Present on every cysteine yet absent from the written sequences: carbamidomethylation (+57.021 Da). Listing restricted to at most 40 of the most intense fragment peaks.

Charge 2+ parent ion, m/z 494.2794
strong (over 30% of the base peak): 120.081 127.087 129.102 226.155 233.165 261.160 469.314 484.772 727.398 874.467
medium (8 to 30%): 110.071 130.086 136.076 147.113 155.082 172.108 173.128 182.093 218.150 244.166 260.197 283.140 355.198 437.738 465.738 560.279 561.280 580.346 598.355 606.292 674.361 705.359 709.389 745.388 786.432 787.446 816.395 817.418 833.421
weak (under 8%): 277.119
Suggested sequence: LFEEPKPK
Probability correct: 0.99
Lower-ranked matches: none in contention
Modified residues: none
Matched intensity: 61%
Cleavages seen: 6 of 7
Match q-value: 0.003
Source protein: FERM, ARHGEF and pleckstrin domain-containing protein 1 (Farp1, F8VPU2)
Measured neutral mass: 986.544 Da
Interpreted peaks: {"147.11": "y1 +K", "244.17": "y2 +P", "469.31": "y4 +PK", "598.36": "y5 +E", "727.40": "y6 +E", "874.47": "y7 +F", "437.74": "y7^2", "261.16": "b2 +LF", "129.10": "y1-18", "130.09": "y1-17", "226.16": "y2-18", "580.35": "y5-18", "709.39": "y6-18", "355.20": "y6-18^2", "233.17": "a2", "277.12": "FE internal", "120.08": "imm(F)"}

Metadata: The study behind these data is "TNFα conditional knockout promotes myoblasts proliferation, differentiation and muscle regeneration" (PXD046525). This one is from Mus musculus. Recorded for this sample: material: primary myoblasts; genotype: floxed control (Tnf flox); time: 2 days differentiation; extract: cytoplasmic protein fraction. enzyme=trypsin. The instrument was Orbitrap Exploris 480, and the fragmentation method was HCD.